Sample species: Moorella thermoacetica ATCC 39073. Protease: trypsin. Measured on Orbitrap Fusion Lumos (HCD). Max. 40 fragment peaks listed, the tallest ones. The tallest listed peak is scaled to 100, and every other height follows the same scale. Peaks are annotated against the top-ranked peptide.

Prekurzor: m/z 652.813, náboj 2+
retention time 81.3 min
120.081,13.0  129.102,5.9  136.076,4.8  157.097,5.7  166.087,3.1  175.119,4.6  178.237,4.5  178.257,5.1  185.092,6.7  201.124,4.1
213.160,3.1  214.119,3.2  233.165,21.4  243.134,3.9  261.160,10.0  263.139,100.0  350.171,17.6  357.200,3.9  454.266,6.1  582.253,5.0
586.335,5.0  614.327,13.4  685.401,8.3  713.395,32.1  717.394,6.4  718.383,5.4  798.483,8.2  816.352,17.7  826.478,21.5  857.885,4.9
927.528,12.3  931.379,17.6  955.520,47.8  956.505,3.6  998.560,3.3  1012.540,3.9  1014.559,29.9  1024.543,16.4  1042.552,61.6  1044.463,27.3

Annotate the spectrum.
mz,ion
582.253,y4+
816.352,y6+ +YA
931.379,y7+ +D
1044.463,y8+ +L
261.160,b2+ +FL
233.165,a2+
120.081,imm. F
136.076,imm. Y

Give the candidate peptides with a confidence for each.
FLLDYAYRED [secure, 99%]
Likely interfering peptide: RDQTIVLESPF [z=2] - y1+ 166.087, y2+ 263.139, y3+ 350.171, b5+ 614.327, b6+ 713.395, b7+ 826.478, b8+ 955.520, b9+ 1042.552